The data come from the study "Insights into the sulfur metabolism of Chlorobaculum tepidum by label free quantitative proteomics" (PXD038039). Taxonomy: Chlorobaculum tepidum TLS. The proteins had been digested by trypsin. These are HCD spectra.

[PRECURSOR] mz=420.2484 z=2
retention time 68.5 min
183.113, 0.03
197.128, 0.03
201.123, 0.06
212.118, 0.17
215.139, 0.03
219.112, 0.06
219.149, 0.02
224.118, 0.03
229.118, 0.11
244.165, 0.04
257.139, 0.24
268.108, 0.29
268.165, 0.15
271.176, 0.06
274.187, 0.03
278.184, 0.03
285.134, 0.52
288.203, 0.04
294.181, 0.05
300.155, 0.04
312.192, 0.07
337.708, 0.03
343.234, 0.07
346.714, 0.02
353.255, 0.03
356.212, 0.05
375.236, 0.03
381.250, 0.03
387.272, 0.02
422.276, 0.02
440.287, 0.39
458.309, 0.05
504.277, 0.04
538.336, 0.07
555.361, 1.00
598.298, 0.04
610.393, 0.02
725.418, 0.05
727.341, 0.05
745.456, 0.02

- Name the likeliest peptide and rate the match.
  FHPAVIR 0.99

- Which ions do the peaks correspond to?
  y5+ at 555.361 | b2+ at 285.134 | a2+ at 257.139 | internal-PAV at 268.165 | y5-NH3+ at 538.336 | y2-NH3+ at 271.176 | y4+ at 458.309 | y2+ at 288.203 | internal-PAVI at 381.250 | y5++ at 278.184 | y3+ at 387.272 | y6++ at 346.714
Another precursor seems to contribute: IDAVPPVK/2 at m/z 419.76, with b2+ at 229.118 | b3+ at 300.155 | y3+ at 343.234 | y4+ at 440.287 | y6+ at 610.393 | y7+ at 725.418